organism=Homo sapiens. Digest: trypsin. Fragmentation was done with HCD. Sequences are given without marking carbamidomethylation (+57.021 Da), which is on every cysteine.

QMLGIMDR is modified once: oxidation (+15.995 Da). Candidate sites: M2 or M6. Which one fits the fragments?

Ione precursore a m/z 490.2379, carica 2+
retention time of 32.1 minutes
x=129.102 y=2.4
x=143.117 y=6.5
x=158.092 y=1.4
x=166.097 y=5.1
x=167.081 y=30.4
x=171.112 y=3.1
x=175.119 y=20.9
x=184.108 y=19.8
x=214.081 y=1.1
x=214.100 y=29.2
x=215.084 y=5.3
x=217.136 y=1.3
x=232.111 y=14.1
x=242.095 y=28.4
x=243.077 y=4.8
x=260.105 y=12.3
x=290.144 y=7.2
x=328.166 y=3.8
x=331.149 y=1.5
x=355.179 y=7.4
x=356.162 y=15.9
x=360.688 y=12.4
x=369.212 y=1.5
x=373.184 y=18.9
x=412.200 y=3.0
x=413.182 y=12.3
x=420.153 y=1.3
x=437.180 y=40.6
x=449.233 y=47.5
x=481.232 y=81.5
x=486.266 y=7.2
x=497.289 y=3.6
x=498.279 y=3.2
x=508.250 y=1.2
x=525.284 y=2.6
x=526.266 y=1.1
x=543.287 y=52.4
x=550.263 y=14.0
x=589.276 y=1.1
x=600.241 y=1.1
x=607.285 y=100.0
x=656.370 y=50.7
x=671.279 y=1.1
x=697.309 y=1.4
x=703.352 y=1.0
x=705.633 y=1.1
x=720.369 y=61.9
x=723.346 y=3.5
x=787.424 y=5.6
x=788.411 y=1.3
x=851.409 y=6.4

The evidence from y3 at 437.180, y5 at 607.285 and y6 at 720.369 fits M6 and not M2. The site turns out to be M6: QMLGIM(ox)DR.

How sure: 0.99
Peak identities: 143.117 (int(LG-CO)); 158.092 (y1-NH3); 171.112 (int(LG)); 175.119 (y1); 232.111 (a2); 242.095 (b2-H2O); 243.077 (b2-NH3); 260.105 (b2); 290.144 (y2); 355.179 (b3-H2O); 356.162 (b3-NH3); 360.688 (y6 2+); 373.184 (y3-CH4SO); 412.200 (b4-H2O); 413.182 (b4-NH3); 420.153 (y3-NH3); 437.180 (y3); 481.232 (precursor-H2O 2+); 486.266 (y4-CH4SO); 525.284 (b5-H2O); 526.266 (b5-NH3); 543.287 (y5-CH4SO); 550.263 (y4); 589.276 (y5-H2O); 607.285 (y5); 656.370 (y6-CH4SO); 720.369 (y6); 851.409 (y7)